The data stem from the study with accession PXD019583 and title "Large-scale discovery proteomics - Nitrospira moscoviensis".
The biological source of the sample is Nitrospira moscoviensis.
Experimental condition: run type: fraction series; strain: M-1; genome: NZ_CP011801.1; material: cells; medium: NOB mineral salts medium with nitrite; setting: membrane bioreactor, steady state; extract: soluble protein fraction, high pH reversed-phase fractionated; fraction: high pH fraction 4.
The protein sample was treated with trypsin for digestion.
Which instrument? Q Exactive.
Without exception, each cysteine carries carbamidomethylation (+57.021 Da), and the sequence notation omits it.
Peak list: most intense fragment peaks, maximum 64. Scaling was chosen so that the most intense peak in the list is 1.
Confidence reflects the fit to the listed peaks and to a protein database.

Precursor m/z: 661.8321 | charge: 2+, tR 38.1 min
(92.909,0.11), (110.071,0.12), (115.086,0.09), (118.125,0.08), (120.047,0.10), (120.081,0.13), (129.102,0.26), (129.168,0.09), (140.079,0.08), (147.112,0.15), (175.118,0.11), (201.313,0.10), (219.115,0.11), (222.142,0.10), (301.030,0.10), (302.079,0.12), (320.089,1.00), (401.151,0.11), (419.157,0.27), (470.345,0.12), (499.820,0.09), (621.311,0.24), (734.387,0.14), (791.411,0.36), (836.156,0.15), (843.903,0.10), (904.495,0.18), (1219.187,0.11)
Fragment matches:
| m/z | ion |
|---|---|
| 147.112 | y1 +K |
| 621.311 | y7 |
| 734.387 | y8 +L |
| 791.411 | y9 +G |
| 904.495 | y10 +I |
| 320.089 | b3 +DGM(+15.99) |
| 419.157 | b4 +V |
| 129.102 | y1-18 |
| 302.079 | b3-18 |
| 401.151 | b4-18 |
Candidate: DGM(+15.99)VIGLGTGSTAK [90%]
Mods: oxidation on M3
Precursor mass error: -3.9 ppm
Share of listed intensity explained: 60%
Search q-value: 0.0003
Protein match: Ribose-5-phosphate isomerase A (rpiA, A0A0K2G6W0)
Position in protein: 24-37
Protein's organism: Nitrospira moscoviensis
Neutral mass: 1321.650 Da
Stretches of unproven order: D1-M3, G8-A13